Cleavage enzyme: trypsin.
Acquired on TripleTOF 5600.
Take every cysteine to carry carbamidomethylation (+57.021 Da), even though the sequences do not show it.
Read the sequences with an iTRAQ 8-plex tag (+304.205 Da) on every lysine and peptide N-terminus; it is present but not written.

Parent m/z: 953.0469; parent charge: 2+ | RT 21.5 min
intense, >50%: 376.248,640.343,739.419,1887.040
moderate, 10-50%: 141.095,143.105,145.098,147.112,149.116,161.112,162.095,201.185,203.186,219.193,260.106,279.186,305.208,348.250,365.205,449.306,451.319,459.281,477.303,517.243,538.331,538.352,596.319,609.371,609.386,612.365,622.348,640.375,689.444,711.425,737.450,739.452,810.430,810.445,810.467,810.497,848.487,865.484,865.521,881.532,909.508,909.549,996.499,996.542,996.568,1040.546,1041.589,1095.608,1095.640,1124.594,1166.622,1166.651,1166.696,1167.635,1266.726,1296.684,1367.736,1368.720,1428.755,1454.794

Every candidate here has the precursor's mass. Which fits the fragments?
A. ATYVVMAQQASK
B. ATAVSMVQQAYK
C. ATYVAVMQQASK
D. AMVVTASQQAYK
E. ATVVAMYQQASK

Option C, ATYVAVMQQASK.

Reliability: 99%
Ions assigned: 260.11 [int MQ]; 348.25 [a1]; 376.25 [b1]; 449.31 [a2]; 451.32 [y1]; 459.28 [b2-H2O]; 477.30 [b2]; 538.35 [y2]; 609.39 [y3]; 612.37 [a3]; 622.35 [b3-H2O]; 737.45 [y4]; 739.42 [b4]; 810.47 [b5]; 848.49 [y5-NH3]; 865.52 [y5]; 909.55 [b6]; 996.54 [y6]; 1095.61 [y7]; 1166.65 [y8]; 1296.68 [b9]; 1367.74 [b10]; 1428.76 [y10]